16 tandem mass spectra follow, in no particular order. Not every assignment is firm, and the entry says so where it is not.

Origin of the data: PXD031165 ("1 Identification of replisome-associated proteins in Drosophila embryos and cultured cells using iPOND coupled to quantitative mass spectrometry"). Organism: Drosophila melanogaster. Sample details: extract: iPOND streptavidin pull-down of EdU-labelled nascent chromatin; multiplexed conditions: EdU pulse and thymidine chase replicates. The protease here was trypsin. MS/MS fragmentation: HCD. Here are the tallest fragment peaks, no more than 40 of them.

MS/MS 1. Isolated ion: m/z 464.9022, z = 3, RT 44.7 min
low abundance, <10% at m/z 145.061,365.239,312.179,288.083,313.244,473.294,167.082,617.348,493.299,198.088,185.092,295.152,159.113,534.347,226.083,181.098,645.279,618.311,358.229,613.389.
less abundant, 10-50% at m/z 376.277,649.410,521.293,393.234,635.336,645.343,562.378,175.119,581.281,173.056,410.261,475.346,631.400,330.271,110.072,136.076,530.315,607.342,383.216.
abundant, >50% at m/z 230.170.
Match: [TMT6plex]-YQNLDM[Oxidation]AHR (prob. 0.99)
Intensity explained: 51%
Fragment ions:
  110.07 immonium H
  136.08 immonium Y
  175.12 y1
  230.17 intact tag
  295.15 y2-17
  312.18 y2
  365.24 a1
  383.22 y3
  393.23 b1
  493.30 a2
  521.29 b2
  581.28 y5-64
  607.34 a3
  618.31 b3-17
  635.34 b3
  645.28 y5

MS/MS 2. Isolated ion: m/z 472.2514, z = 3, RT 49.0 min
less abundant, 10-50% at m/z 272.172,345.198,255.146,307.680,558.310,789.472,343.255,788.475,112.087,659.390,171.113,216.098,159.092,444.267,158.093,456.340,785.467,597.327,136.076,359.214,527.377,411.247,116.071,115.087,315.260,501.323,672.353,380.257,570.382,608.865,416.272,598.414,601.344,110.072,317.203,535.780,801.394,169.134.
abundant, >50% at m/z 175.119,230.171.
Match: [TMT6plex]-DVNNEWRPR (prob. 0.99)
Intensity explained: 58%
Fragment ions:
  112.09 immonium R-17
  158.09 y1-17
  159.09 immonium W
  175.12 y1
  230.17 intact tag
  255.15 y2-17
  272.17 y2
  307.68 y4^2
  317.20 a1
  345.20 b1
  411.25 y3-17
  416.27 a2
  444.27 b2
  535.78 y8^2
  558.31 b3
  597.33 y4-17
  672.35 b4
  801.39 b5

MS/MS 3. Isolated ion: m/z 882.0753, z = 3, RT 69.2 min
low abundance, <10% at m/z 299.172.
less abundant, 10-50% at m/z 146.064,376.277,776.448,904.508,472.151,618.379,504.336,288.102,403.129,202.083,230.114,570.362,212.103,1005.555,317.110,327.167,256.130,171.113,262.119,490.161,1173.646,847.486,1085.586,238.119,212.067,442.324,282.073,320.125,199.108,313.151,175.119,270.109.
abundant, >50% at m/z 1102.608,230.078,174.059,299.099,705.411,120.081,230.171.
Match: [Acetyl]-MNDSFGDFNATQTAPTGAASNQK[TMT6plex] (prob. 0.99)
Intensity explained: 91%
Fragment ions:
  120.08 immonium F
  146.06 a1
  171.11 internal PT-28
  174.06 b1
  199.11 internal PT
  202.08 internal SN
  212.10 internal TQ-18
  230.08 internal ND
  230.11 internal TQ
  230.17 intact tag
  238.12 internal PTG-18
  256.13 internal PTG
  262.12 internal FN
  288.10 b2
  299.10 internal NDS-18
  317.11 internal NDS
  320.13 internal FGD
  327.17 internal APTG
  376.28 y1
  403.13 b3
  472.15 b4-18
  490.16 b4
  504.34 y2
  618.38 y3
  705.41 y4
  776.45 y5
  847.49 y6
  904.51 y7
  1005.56 y8
  1085.59 y9-17
  1102.61 y9
  1173.65 y10

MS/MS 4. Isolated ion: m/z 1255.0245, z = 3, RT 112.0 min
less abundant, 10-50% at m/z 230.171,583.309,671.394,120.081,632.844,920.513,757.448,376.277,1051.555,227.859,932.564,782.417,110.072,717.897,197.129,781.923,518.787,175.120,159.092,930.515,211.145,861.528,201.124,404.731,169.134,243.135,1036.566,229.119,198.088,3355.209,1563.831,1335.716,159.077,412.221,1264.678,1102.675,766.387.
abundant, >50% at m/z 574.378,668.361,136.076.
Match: [TMT6plex]-EALQHLDEVAVQLEQSLGEAATVAVASSLPTK[TMT6plex] (prob. 0.90)
Intensity explained: 61%
Fragment ions:
  110.07 immonium H
  159.08 internal AS
  201.12 internal SL
  211.15 internal LP
  229.12 internal LD
  230.17 intact tag
  243.14 internal LE
  376.28 y1
  404.73 b5^2
  518.79 b7^2
  574.38 y3
  583.31 b8^2
  632.84 b9^2
  668.36 b10^2
  671.39 b4
  717.90 b11^2
  781.92 b12^2
  861.53 y6
  932.56 y7
  1036.57 b7
  1102.68 y9
  1264.68 b9
  1335.72 b10

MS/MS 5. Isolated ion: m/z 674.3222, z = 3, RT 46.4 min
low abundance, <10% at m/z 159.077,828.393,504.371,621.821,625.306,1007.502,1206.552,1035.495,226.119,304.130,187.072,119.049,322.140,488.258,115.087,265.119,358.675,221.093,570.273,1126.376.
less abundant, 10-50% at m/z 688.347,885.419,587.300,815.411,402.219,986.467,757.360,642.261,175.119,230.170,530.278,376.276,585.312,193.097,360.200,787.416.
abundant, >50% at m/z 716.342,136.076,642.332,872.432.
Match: [TMT6plex]-GDQGEVGYTGADGPQGQR (prob. 0.99)
Intensity explained: 91%
Fragment ions:
  136.08 immonium Y
  159.08 internal TG
  175.12 y1
  187.07 internal GE
  193.10 internal GY-28
  221.09 internal GY
  226.12 internal PQ
  230.17 intact tag
  265.12 internal YT
  304.13 internal GYT-18
  322.14 internal GYT
  360.20 y3
  402.22 b2
  488.26 y4
  530.28 b3
  570.27 b4-17
  585.31 y5
  587.30 b4
  625.31 y6-17
  642.33 y6
  688.35 a5
  716.34 b5
  757.36 y7
  787.42 a6
  815.41 b6
  828.39 y8
  872.43 b7
  885.42 y9
  986.47 y10
  1007.50 a8
  1035.50 b8
  1206.55 y12

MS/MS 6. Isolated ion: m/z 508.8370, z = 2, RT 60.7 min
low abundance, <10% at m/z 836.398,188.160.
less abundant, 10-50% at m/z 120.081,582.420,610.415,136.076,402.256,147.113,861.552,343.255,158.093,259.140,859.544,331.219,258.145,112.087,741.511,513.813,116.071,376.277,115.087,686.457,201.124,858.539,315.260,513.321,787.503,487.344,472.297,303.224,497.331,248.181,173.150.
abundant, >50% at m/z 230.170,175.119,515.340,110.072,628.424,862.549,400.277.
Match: [TMT6plex]-TAILLTR (prob. 0.99)
Intensity explained: 48%
Fragment ions:
  112.09 immonium R-17
  158.09 y1-17
  175.12 y1
  230.17 intact tag
  259.14 y2-17
  303.22 a1
  331.22 b1
  402.26 b2
  487.34 a3
  497.33 b3-18
  515.34 b3
  610.42 b4-18
  628.42 b4
  686.46 y6
  741.51 b5

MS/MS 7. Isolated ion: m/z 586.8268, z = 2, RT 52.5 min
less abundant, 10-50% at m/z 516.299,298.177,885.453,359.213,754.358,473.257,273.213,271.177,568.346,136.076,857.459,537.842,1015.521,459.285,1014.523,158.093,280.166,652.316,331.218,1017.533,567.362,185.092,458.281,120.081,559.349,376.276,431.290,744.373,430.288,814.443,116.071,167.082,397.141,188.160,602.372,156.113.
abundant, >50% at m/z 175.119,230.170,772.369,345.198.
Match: [TMT6plex]-ENDPSLLR (prob. 0.99)
Intensity explained: 56%
Fragment ions:
  158.09 y1-17
  175.12 y1
  230.17 intact tag
  271.18 y2-17
  280.17 internal PSL-18
  298.18 internal PSL
  331.22 a1
  359.21 b1
  473.26 b2
  567.36 y5-18
  568.35 y5-17
  744.37 a5
  754.36 b5-18
  772.37 b5
  814.44 y7
  857.46 a6
  885.45 b6

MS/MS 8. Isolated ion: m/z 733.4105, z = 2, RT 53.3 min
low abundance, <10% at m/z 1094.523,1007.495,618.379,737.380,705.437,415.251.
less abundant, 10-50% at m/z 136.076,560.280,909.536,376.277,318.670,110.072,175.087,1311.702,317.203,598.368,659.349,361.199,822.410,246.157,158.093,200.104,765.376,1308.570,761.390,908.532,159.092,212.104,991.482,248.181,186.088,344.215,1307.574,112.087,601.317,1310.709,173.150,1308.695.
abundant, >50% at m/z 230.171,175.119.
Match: [TMT6plex]-SISEDTEVK[TMT6plex] (prob. 0.90)
Intensity explained: 25%
Fragment ions:
  230.17 intact tag
  317.20 b1
  344.22 y4-18^2
  376.28 y1
  705.44 y4
  761.39 b5
  991.48 b7

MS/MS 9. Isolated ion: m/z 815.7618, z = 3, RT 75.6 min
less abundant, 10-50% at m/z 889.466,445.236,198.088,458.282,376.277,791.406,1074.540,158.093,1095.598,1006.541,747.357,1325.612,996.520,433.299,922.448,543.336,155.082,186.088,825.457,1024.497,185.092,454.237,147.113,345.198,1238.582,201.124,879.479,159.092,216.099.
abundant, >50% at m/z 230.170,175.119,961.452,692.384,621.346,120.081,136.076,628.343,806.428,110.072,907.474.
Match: [TMT6plex]-C[Carbamidomethyl]VEEVDLVIVGGGPAGM[Oxidation]SAAIR (prob. 0.60)
Fragment ions:
  158.09 y1-17
  175.12 y1
  230.17 intact tag
  445.24 y9^2
  747.36 b4
  825.46 y9-64
  889.47 y9
  961.45 b6
  996.52 y12-64
  1074.54 b7
  1095.60 y13-64

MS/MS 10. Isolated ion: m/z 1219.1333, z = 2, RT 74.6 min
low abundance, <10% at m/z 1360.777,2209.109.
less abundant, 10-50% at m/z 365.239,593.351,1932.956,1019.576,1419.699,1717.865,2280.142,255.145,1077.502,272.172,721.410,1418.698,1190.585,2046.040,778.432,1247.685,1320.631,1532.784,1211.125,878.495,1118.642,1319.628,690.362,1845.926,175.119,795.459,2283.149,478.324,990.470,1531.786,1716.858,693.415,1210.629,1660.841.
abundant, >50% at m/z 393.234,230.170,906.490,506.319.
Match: [TMT6plex]-YLSQGQIVEISGGGELMSSPR (prob. 0.99)
Intensity explained: 83%
Fragment ions:
  175.12 y1
  230.17 intact tag
  255.15 y2-17
  272.17 y2
  365.24 a1
  393.23 b1
  478.32 a2
  506.32 b2
  593.35 b3
  690.36 y6
  693.42 a4
  721.41 b4
  778.43 b5
  878.50 a6
  906.49 b6
  990.47 y10
  1019.58 b7
  1077.50 y11
  1118.64 b8
  1190.59 y12
  1210.63 precursor-17^2
  1211.13 precursor-17^2 iso1
  1247.69 b9
  1319.63 y13
  1320.63 y13 iso1
  1360.78 b10
  1418.70 y14
  1419.70 y14 iso1
  1531.79 y15
  1532.78 y15 iso1
  1716.86 y17

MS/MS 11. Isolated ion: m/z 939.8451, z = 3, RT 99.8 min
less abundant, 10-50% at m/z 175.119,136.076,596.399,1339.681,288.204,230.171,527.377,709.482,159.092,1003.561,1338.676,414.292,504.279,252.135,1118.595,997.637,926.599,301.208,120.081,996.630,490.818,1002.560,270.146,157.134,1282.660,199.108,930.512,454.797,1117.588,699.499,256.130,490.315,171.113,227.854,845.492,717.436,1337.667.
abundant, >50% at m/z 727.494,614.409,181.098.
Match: [TMT6plex]-ALLSLPTAIADNAGYDSAQLVSELR (prob. 0.99)
Intensity explained: 69%
Fragment ions:
  136.08 immonium Y
  171.11 internal PT-28
  175.12 y1
  181.10 internal PT-18
  199.11 internal PT
  230.17 intact tag
  252.14 internal PTA-18
  270.15 internal PTA
  288.20 y2
  301.21 b1
  414.29 b2
  504.28 y4
  527.38 b3
  596.40 b4-18
  614.41 b4
  699.50 a5
  709.48 b5-18
  727.49 b5
  996.63 b8
  997.64 b8 iso1
  1002.56 y9
  1117.59 y10
  1337.67 y12

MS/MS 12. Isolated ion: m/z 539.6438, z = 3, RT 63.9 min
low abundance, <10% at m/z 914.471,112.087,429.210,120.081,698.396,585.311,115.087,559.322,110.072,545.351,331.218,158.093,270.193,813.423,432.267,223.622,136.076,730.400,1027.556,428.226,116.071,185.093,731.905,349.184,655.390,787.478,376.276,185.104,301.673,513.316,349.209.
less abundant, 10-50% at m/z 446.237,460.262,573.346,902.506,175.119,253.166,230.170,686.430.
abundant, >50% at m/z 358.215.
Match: [TMT6plex]-TELLTDLRPSSR (prob. 0.99)
Intensity explained: 83%
Fragment ions:
  112.09 immonium R-17
  158.09 y1-17
  175.12 y1
  185.09 internal PS
  223.62 y4^2
  230.17 intact tag
  270.19 internal LR
  301.67 y5^2
  331.22 b1
  349.18 y3
  349.21 y6-18^2
  358.22 y6^2
  428.23 y4-18
  429.21 y4-17
  432.27 a2
  446.24 y4
  460.26 b2
  545.35 a3
  573.35 b3
  585.31 y5-17
  686.43 b4
  698.40 y6-17
  787.48 b5
  813.42 y7-17
  902.51 b6
  914.47 y8-17
  1027.56 y9-17

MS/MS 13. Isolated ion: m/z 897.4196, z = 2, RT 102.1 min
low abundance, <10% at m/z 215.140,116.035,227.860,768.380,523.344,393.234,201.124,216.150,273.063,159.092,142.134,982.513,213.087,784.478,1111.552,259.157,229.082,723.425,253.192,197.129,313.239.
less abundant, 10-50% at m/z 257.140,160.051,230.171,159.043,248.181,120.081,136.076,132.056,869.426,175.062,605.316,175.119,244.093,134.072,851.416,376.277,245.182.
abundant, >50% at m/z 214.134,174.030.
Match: [TMT6plex]-YPDYTIEISDEGY (prob. 0.90)
Intensity explained: 18%
Fragment ions:
  136.08 immonium Y
  230.17 intact tag
  393.23 b1
  605.32 b3
  768.38 b4
  851.42 b5-18
  869.43 b5
  982.51 b6
  1111.55 b7

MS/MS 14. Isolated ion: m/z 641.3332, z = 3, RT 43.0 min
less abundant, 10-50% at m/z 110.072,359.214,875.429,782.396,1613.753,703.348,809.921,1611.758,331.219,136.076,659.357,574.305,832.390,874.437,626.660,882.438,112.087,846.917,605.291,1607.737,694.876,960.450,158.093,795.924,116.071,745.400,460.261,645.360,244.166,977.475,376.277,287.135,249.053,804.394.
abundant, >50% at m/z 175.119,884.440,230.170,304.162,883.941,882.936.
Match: [TMT6plex]-ETNEEQK[TMT6plex]ATEER (prob. 0.99)
Intensity explained: 54%
Fragment ions:
  112.09 immonium R-17
  158.09 y1-17
  175.12 y1
  230.17 intact tag
  287.14 y2-17
  304.16 y2
  331.22 a1
  359.21 b1
  460.26 b2
  574.31 b3
  605.29 y5
  659.36 b7^2
  694.88 b8^2
  703.35 b4
  745.40 b9^2
  782.40 y11^2
  804.39 a5
  809.92 b10^2
  832.39 b5
  874.44 b11^2
  960.45 b6

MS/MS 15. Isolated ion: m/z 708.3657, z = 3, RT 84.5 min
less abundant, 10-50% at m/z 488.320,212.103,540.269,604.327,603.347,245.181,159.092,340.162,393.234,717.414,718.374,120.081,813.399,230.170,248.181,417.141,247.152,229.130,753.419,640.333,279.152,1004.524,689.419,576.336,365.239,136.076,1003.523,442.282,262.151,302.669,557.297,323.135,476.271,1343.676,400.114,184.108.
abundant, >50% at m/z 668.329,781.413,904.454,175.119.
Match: [TMT6plex]-YM[Oxidation]QLPNQVWDDIISR (prob. 0.99)
Intensity explained: 74%
Fragment ions:
  136.08 immonium Y
  159.09 immonium W
  175.12 y1
  184.11 internal PN-28
  212.10 internal PN
  230.17 intact tag
  262.15 y2
  340.16 internal PNQ
  365.24 a1
  393.23 b1
  417.14 internal WDD
  476.27 b2-64
  488.32 y4
  540.27 b2
  603.35 y5
  604.33 b3-64
  640.33 a3
  668.33 b3
  717.41 b4-64
  718.37 y6
  753.42 a4
  781.41 b4
  904.45 y7
  1003.52 y8
  1004.52 y8 iso1

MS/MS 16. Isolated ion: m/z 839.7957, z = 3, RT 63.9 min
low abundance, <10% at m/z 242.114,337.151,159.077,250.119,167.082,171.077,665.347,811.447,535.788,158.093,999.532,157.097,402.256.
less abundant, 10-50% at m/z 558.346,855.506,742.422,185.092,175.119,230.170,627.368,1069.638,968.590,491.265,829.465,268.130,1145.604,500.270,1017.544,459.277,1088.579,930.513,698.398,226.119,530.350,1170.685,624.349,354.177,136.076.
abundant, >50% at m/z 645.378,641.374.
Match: [TMT6plex]-ATGVSPSTSAGTTTTLLTPQQLR (prob. 0.99)
Intensity explained: 78%
Fragment ions:
  157.10 internal GV
  158.09 y1-17
  159.08 internal TG
  167.08 internal SP-18
  175.12 y1
  185.09 internal SP
  226.12 internal PQ
  230.17 intact tag
  354.18 internal PQQ
  402.26 b2
  459.28 b3
  530.35 a4
  558.35 b4
  624.35 y5-17
  627.37 b5-18
  641.37 y5
  645.38 b5
  811.45 b7-18
  829.47 b7
  855.51 y7
  930.51 b8
  968.59 y8
  999.53 b9-18
  1017.54 b9
  1069.64 y9
  1088.58 b10
  1145.60 b11
  1170.69 y10